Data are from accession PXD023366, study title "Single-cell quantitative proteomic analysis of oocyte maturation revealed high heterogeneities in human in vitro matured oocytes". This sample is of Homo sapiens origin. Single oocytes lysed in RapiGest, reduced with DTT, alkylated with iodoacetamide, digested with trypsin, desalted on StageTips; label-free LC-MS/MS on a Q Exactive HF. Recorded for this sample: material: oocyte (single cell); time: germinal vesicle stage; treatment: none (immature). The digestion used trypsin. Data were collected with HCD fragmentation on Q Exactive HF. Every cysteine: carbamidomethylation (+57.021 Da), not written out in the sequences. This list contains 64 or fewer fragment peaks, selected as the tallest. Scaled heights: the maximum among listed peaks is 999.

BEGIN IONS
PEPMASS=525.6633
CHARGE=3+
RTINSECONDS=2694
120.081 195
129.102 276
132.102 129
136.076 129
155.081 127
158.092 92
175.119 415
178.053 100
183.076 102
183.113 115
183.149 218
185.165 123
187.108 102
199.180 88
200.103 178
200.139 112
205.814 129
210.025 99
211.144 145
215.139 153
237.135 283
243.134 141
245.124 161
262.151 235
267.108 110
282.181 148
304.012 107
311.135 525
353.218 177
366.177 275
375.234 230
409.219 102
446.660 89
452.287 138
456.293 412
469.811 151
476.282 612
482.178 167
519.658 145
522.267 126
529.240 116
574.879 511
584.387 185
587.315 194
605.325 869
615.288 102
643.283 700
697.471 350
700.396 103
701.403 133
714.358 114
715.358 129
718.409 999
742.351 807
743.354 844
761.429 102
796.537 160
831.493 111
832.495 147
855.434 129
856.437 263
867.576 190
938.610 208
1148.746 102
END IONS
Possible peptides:
1) QAQVPLAAVIKPLAR	99%
Chemical formula: C72H127N21O18
Monoisotopic mass: 1573.9668 Da
Mass error: +0.8 ppm
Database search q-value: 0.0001
Protein: Protein transport protein Sec24C (SEC24C, P53992)
Species: Homo sapiens
Measured neutral mass: 1573.968 Da
Order not shown by the fragments: Q1-A2, Q3-V4, P5-L6, P12-A14
Peak identities: y1 at 175.119; y4 at 456.293; y5 at 584.387; y6 at 697.471; y7 at 796.537; y8 at 867.576; y9 at 938.610; y9^2 at 469.811; y11 at 1148.746; y11^2 at 574.879; b2 at 200.103; y1-17 at 158.092; b2-17 at 183.076; b3-17 at 311.135; b4-18 at 409.219; b8-18 at 761.429; precursor-18^3 at 519.658; internal PLA at 282.181; internal PLAA at 353.218; internal PLAAV at 452.287
Likely interfering peptide: VHEYNVLLETLSR [z=3] - b2 at 237.135; y2 at 262.151; b3 at 366.177; y3 at 375.234; y4 at 476.282; b4 at 529.240; y5 at 605.325; b5 at 643.283; y6 at 718.409; b6 at 742.351; y7 at 831.493; b7 at 855.434